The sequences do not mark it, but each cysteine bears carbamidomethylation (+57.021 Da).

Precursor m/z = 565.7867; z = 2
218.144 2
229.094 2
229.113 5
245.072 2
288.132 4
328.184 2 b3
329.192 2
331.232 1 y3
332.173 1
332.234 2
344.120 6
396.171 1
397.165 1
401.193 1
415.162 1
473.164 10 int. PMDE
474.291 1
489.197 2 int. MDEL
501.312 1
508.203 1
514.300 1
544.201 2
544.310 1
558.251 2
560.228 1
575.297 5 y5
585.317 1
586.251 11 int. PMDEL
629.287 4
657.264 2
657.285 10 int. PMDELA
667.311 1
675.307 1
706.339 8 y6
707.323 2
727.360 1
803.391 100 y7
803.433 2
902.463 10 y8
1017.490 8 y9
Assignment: LDVPMDELAK - 0.99
Mods: none; Monoisotopic mass: 1129.5689 Da; Share of listed intensity explained: 74%; Bonds covered: 6 of 9; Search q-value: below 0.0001; Precursor neutral mass: 1129.559 Da; Order not shown by the fragments: D6-E7, L8-K10

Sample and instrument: Protein cleavage by trypsin.